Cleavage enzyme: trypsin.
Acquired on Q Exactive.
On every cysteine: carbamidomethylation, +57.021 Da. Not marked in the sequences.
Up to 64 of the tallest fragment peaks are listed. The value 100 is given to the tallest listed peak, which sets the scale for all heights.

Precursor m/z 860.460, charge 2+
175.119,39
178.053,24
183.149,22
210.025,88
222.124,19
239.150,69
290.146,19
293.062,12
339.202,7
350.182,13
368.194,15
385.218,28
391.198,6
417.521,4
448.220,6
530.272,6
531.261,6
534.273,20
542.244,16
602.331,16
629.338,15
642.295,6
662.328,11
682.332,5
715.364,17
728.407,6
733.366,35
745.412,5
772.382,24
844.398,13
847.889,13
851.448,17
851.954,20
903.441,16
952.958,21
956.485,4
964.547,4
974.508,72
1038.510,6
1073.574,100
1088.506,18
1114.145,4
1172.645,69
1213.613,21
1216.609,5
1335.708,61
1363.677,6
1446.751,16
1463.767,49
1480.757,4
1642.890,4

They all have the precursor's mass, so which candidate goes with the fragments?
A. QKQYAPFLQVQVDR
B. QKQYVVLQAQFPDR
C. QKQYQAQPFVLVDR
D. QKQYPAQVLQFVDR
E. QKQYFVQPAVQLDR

Candidate B.

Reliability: very strong
Peaks accounted for:
175.119 y1
290.146 y2
534.273 y4
662.328 y5
733.366 y6
974.508 y8
1073.574 y9
1172.645 y10
1335.708 y11
1463.767 y12
385.218 b3
844.398 y7-NH3
1446.751 y12-NH3
239.150 b2-H2O
368.194 b3-NH3
530.272 b4-H2O
531.261 b4-NH3
629.338 b5-H2O
728.407 b6-H2O
851.954 p-NH3²⁺
391.198 QYV internal